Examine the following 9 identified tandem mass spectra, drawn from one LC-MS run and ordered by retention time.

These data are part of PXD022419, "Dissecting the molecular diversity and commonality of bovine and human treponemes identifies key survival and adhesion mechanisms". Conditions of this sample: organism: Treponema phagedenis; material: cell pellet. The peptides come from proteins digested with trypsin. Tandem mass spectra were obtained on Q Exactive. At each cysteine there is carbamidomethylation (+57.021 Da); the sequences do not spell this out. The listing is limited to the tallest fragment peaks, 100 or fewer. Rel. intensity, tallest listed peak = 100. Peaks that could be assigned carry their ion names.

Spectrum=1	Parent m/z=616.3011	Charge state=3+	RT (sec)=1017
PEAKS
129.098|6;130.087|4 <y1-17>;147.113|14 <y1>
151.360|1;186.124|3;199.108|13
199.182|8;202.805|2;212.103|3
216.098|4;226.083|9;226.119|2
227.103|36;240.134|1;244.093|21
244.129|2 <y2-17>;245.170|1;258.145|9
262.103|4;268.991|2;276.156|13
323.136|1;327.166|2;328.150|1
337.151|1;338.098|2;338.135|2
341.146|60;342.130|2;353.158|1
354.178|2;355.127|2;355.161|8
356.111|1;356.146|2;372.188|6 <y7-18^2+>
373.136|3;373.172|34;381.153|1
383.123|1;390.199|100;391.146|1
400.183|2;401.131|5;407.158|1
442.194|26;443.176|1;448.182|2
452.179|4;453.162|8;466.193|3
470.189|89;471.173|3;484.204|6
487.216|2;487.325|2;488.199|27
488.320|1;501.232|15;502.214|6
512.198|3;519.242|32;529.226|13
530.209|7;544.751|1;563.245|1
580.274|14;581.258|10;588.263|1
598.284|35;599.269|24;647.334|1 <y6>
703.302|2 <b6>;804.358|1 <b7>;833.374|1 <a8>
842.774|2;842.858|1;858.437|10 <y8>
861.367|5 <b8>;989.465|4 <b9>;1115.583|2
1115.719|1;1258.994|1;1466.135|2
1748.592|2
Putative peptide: ERDNTSTGKPNLDSANK
How sure: 0.90
Also possible: n/a
Calculated mass: 1845.8817 Da | Intensity explained: 7% | Bonds covered: 6 of 16 | Measured neutral mass: 1845.881 Da

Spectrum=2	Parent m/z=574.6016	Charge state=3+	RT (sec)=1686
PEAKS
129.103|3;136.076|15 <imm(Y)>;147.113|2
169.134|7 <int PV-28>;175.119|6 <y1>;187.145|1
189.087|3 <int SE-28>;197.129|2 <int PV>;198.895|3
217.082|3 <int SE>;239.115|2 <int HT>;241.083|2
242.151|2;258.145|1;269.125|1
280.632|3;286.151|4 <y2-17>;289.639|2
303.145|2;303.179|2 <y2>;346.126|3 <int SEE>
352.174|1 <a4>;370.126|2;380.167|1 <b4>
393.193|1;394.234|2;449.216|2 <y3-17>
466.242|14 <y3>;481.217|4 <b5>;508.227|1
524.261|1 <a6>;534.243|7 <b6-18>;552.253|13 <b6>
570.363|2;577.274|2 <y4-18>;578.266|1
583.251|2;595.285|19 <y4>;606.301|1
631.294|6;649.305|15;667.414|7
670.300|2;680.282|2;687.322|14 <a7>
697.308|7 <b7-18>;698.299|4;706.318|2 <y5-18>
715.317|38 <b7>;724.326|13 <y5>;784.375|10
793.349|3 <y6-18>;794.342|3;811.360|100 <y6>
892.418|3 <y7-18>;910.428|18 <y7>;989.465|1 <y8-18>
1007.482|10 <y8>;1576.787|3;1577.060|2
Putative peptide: GANHTAYPVSEEYQR
How sure: 0.99
Also possible: n/a
Calculated mass: 1720.7805 Da | Intensity explained: 78% | Bonds covered: 11 of 14 | Measured neutral mass: 1720.783 Da

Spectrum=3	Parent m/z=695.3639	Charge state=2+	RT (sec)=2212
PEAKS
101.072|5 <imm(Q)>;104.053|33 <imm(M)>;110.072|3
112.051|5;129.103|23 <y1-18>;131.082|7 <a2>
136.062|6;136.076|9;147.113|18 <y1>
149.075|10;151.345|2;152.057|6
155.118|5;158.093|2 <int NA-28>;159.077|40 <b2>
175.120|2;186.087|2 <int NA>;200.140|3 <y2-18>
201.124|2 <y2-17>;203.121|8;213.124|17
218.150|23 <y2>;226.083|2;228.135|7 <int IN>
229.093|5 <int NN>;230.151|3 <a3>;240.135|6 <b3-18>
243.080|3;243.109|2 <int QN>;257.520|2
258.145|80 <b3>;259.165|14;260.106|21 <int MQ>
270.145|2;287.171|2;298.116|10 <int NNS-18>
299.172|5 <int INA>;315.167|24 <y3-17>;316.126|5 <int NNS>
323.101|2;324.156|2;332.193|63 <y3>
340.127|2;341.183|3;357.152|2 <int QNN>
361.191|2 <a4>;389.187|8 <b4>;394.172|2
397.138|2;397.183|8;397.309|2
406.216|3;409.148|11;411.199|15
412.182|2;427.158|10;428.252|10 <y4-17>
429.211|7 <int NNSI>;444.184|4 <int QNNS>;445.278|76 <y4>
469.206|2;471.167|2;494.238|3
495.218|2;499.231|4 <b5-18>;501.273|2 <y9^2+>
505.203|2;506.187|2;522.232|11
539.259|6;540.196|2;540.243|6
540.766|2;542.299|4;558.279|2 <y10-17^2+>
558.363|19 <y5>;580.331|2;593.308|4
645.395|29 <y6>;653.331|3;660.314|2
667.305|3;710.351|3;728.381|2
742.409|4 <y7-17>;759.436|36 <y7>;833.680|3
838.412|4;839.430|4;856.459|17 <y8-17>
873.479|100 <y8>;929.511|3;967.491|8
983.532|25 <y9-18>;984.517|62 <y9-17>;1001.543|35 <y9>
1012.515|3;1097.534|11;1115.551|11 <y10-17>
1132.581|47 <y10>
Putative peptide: TGVMQNNSIINAK
How sure: 0.99
Also possible: n/a
Calculated mass: 1388.7082 Da | Intensity explained: 77% | Bonds covered: 11 of 12 | Measured neutral mass: 1388.713 Da

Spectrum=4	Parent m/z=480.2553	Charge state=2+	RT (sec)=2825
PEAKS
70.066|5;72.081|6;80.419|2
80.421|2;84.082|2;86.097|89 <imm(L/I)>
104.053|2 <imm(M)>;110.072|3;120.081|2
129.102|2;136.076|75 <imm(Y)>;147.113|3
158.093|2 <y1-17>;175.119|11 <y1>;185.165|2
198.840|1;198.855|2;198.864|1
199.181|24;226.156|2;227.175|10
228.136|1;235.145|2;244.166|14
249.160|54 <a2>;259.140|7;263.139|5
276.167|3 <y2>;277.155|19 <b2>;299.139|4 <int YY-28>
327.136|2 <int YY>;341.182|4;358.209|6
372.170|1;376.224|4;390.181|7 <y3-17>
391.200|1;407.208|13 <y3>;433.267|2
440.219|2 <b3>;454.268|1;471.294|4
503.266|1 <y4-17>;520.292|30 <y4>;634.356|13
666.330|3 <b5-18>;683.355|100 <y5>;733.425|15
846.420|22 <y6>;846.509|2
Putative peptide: LYYLMTR
How sure: 0.99
Also possible: n/a
Calculated mass: 958.4946 Da | Intensity explained: 74% | Bonds covered: 6 of 6 | Measured neutral mass: 958.496 Da
Probably mixed in: LLVYLNPK [z=2] - 147.11 = y1, 227.18 = b2, 244.17 = y2, 358.21 = y3, 471.29 = y4, 634.36 = y5, 733.43 = y6, 846.51 = y7

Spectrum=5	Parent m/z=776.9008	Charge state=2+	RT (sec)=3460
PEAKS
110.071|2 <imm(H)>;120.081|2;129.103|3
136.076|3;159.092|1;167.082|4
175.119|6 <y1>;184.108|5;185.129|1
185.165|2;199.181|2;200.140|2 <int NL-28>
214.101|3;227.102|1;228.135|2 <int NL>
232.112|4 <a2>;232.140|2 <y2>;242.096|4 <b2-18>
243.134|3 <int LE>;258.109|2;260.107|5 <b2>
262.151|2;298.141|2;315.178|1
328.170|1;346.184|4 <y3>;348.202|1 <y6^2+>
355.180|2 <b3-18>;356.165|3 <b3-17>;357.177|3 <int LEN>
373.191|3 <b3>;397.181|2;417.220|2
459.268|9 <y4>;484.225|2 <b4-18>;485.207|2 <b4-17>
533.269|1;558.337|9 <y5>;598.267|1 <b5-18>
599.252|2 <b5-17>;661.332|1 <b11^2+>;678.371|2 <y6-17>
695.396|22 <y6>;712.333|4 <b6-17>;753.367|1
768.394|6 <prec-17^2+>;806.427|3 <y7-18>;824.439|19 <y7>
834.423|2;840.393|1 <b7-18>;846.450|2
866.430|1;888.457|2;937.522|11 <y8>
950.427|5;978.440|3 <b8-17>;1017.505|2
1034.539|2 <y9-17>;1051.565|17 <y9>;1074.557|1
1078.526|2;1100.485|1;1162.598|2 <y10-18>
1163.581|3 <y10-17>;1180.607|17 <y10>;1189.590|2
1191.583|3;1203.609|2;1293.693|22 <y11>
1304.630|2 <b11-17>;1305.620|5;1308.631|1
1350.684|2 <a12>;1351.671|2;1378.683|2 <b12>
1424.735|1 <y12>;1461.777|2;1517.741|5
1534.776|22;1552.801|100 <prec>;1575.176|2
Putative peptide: QMLENLEHVLNGR
How sure: 0.99
Also possible: n/a
Calculated mass: 1551.7828 Da | Intensity explained: 75% | Bonds covered: 12 of 12 | Measured neutral mass: 1551.787 Da

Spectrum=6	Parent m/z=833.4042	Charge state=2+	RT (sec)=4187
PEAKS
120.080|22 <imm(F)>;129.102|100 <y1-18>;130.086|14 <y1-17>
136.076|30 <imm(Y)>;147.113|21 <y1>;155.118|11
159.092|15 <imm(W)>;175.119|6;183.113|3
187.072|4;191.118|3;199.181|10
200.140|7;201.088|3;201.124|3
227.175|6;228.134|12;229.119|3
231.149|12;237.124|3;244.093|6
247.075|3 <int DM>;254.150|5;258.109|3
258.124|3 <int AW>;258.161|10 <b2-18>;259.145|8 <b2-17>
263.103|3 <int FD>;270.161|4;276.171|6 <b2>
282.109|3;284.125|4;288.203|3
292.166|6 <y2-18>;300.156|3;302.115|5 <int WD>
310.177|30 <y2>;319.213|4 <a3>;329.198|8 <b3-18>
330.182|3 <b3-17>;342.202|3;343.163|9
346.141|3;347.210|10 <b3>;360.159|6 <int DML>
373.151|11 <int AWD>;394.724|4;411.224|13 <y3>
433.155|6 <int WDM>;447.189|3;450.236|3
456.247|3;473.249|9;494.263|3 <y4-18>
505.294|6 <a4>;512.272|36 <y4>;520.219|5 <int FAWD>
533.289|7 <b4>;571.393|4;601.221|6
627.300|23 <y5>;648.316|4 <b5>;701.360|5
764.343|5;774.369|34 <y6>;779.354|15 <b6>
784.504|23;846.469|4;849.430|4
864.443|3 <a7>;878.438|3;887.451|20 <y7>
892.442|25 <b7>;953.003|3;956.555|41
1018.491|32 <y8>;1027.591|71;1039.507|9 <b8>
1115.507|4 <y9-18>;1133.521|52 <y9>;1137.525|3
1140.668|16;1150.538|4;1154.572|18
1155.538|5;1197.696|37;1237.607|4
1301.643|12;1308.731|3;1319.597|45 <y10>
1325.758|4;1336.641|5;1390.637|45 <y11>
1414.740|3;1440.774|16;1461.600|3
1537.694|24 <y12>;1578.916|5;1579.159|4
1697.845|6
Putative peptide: KFAWDMLFDTTYK
How sure: 0.99
Also possible: n/a
Calculated mass: 1664.7909 Da | Intensity explained: 61% | Bonds covered: 12 of 12 | Measured neutral mass: 1664.794 Da

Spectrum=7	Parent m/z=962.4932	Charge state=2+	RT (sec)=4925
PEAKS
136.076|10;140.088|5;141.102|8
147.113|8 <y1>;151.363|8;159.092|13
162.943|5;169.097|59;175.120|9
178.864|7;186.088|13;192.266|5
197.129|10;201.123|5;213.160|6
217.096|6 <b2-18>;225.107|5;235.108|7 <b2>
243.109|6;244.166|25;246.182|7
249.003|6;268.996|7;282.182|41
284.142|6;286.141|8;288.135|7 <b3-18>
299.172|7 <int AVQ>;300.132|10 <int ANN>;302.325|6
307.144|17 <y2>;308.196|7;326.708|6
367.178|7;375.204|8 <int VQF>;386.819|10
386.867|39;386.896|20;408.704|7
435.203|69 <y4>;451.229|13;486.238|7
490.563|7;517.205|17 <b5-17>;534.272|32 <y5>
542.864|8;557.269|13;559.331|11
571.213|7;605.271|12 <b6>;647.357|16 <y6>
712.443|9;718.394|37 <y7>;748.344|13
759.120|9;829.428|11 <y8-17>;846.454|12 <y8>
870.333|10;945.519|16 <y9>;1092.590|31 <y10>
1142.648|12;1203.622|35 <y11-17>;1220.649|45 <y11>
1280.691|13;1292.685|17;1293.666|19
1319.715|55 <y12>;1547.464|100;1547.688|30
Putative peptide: FSANNAVQFVQALVGACK
How sure: 0.99
Also possible: n/a
Calculated mass: 1922.9673 Da | Intensity explained: 40% | Bonds covered: 12 of 17 | Measured neutral mass: 1922.972 Da

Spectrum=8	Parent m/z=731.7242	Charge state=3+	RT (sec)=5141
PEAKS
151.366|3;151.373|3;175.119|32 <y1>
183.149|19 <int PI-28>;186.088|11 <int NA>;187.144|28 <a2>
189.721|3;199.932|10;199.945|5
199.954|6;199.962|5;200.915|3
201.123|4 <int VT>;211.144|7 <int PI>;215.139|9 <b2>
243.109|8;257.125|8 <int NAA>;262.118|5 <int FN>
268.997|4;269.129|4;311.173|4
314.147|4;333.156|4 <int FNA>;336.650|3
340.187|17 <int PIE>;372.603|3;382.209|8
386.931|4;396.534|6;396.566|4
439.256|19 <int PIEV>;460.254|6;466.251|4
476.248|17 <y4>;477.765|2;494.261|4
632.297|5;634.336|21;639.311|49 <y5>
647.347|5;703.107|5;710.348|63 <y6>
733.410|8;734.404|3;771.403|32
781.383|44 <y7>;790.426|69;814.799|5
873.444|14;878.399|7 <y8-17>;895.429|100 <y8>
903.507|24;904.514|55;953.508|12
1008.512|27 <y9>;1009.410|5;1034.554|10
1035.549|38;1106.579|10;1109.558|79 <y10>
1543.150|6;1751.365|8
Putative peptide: LTPIEVFNAVTINAAYSVDR
How sure: 0.90
Also possible: n/a
Calculated mass: 2192.1477 Da | Intensity explained: 55% | Bonds covered: 9 of 19 | Measured neutral mass: 2192.151 Da
Probably mixed in: LGANAMLGVSMAVAR [z=2] - 634.34 = y6, 790.43 = y8, 903.51 = y9, 1034.55 = y10

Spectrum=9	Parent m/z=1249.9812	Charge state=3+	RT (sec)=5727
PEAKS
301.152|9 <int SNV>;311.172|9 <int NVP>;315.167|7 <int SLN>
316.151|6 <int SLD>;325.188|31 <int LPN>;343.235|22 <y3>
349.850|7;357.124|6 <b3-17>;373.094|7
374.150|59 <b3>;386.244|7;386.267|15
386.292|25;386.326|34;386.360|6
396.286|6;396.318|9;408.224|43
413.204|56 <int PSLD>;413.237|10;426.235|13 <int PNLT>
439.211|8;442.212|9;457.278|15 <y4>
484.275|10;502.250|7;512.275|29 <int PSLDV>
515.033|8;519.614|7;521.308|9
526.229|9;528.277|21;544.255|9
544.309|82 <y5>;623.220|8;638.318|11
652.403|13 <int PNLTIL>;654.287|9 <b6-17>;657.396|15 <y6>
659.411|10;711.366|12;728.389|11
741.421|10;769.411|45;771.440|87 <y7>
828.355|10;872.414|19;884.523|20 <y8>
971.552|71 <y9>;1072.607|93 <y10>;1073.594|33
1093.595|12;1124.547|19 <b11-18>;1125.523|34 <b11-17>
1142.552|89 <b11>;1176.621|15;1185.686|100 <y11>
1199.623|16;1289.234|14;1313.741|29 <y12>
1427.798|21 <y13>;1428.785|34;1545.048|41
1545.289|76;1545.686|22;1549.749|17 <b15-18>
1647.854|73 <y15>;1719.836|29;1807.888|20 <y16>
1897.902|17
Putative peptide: NQMPSLDVSGLPNLTILFCGYNQLTSLNISNVPK
How sure: 0.90
Also possible: n/a
Calculated mass: 3746.9012 Da | Intensity explained: 60% | Bonds covered: 15 of 33 | Measured neutral mass: 3746.922 Da